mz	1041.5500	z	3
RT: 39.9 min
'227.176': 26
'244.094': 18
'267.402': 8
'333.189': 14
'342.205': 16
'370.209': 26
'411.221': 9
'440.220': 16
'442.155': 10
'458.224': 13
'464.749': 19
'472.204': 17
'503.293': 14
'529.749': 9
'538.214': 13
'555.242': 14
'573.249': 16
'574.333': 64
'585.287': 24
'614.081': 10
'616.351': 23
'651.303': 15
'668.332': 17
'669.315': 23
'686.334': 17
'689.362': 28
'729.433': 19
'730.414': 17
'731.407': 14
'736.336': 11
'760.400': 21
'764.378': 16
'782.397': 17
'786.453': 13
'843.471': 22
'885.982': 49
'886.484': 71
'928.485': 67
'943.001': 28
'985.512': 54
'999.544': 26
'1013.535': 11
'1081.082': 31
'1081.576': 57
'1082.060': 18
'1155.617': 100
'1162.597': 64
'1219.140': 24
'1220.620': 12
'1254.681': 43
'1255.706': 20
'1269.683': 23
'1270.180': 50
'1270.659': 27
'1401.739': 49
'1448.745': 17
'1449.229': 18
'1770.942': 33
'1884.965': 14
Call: LLDNETLYYLNPSGKFVLGGPAADAGLTGR 0.98
PTMs: none
Chemical formula: C141H220N36O44
Bonds covered: 19 of 29
Residues the ladder does not order: N4-E5, P12-K15, L18-G19, P21-A22, G26-L27, T28-R30
Interpreted peaks:
227.176	b2
244.094	int. NE
333.189	y3
342.205	b3
370.209	int. PSGK
440.220	int. LYY
458.224	int. NETL
464.749	y10^2
472.204	int. LDNE
503.293	y5
574.333	y6
585.287	b5
616.351	int. PSGKFV
668.332	b6-H2O
669.315	b6-NH3
686.334	b6
689.362	y7
760.400	y8
782.397	b7-NH3
885.982	y19^2
886.484	y19^2 M+1
928.485	y10
943.001	y20^2
985.512	y11
999.544	y21^2
1081.082	y22^2
1081.576	y22^2 M+1
1155.617	y13
1162.597	y23^2
1219.140	y24^2
1220.620	b10-H2O
1254.681	y14
1269.683	y25^2
1270.180	y25^2 M+1
1401.739	y15
1448.745	y28^2
1770.942	y19
1884.965	y20

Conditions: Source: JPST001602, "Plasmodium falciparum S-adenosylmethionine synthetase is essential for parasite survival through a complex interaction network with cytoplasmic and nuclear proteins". Sample conditions: organism: Plasmodium falciparum; strain: NF54; extract: streptavidin pull-down of biotinylated proteins; method: nanoLC-MS/MS Orbitrap Exploris 480 DDA positive mode. The proteins underwent trypsin digestion. Note that fragmentation was by HCD.